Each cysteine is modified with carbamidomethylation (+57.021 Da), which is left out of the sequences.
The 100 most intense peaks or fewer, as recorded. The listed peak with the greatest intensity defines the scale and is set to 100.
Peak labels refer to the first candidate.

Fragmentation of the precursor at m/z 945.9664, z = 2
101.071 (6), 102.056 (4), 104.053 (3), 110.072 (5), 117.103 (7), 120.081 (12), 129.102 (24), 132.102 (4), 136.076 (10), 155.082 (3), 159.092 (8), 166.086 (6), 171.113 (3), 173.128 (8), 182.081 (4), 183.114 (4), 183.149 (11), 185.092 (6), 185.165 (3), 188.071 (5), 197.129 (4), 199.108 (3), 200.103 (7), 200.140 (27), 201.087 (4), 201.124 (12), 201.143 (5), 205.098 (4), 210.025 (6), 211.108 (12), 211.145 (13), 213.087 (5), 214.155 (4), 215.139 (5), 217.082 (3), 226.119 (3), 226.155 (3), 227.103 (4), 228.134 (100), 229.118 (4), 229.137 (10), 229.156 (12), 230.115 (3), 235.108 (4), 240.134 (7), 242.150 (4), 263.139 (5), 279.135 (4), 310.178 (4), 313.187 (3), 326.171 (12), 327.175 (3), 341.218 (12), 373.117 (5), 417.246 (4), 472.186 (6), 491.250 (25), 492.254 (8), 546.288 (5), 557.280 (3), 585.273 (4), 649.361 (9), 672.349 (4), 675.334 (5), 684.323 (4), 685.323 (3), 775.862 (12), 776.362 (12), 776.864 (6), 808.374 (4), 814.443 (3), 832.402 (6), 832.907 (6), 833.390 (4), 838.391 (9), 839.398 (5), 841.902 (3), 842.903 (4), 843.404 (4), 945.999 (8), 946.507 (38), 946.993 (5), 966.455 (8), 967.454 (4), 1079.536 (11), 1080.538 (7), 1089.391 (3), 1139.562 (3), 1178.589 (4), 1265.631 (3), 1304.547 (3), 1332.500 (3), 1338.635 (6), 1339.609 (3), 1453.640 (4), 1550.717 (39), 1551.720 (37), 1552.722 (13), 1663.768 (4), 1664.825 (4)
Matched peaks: 132.102 y1; 417.246 y3; 546.288 y4; 675.334 y5; 838.391 y6; 966.455 y7; 1079.536 y8; 1178.589 y9; 1338.635 y10; 1453.640 y11; 1550.717 y12; 775.862 y12++; 832.402 y13++; 228.134 b2; 341.218 b3; 211.108 b2-NH3; 200.140 a2; 183.149 internal-IP-CO; 185.092 internal-PD-CO; 211.145 internal-IP; 213.087 internal-PD; 214.155 internal-QI-CO; 242.150 internal-QI; 326.171 internal-IPD; 373.117 internal-PDC; 472.186 internal-PDCV; 585.273 internal-PDCVL; 101.071 imm(Q); 102.056 imm(E); 136.076 imm(Y); 201.143 a2 13C; 229.137 b2 13C; 327.175 internal-IPD 13C; 776.362 y12++ 13C; 776.864 y12++ 13C2; 832.907 y13++ 13C; 839.398 y6 13C; 967.454 y7 13C; 1080.538 y8 13C; 1551.720 y12 13C; 1552.722 y12 13C2
Hits: {"VQIPDCVLQYEEERL": "99%"}
Formula: C82H131N21O28S; Matched intensity: 57%; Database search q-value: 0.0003; From protein: Caytaxin (ATCAY, Q86WG3); Taxon: Homo sapiens; Precursor neutral mass: 1889.918 Da; Residues the ladder does not order: V1-Q2, E13-R14

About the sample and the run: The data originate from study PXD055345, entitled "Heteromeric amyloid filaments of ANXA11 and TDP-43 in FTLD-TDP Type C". Source species: Homo sapiens. Sample details: material: prefrontal cortex, sarkosyl-insoluble filament extract; clinical group: FTLD-TDP type C; extract: sarkosyl-insoluble, chymotrypsin digest; fraction: 3. Peptides were generated by digestion with chymotrypsin. The instrument was Q Exactive Plus, and the fragmentation method was HCD.